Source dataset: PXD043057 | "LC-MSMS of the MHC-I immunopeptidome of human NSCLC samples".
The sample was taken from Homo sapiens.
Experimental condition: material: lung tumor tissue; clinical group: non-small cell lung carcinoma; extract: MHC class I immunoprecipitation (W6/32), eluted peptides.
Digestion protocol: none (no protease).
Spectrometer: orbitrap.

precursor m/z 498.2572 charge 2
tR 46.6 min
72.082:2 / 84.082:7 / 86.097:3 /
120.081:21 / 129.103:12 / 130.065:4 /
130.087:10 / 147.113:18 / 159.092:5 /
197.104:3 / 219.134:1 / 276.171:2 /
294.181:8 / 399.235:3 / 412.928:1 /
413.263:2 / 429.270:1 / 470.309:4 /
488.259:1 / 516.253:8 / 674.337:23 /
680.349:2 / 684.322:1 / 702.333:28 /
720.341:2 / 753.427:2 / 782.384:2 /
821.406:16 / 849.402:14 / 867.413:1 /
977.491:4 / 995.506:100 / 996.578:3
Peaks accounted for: 84.082 -> imm(K-NH3), 120.081 -> imm(F), 129.103 -> y1-H2O, 130.087 -> y1-NH3, 147.113 -> y1, 159.092 -> imm(W), 197.104 -> b2-NH3, 276.171 -> y2-H2O, 294.181 -> y2, 488.259 -> a6, 516.253 -> b6, 674.337 -> a7, 684.322 -> b7-H2O, 702.333 -> b7, 782.384 -> y7, 821.406 -> a8, 849.402 -> b8, 995.506 -> precursor
Peptide: GRTGGSWFK - 99%
Modified residues: none | Theoretical neutral mass: 994.4985 Da | Error: +1.4 ppm | Share of listed intensity explained: 89% | Backbone bonds with an ion: 4 of 8 | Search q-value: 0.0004 | From protein: Sodium/potassium-transporting ATPase subunit beta-1 (ATP1B1, P05026) | Species: Homo sapiens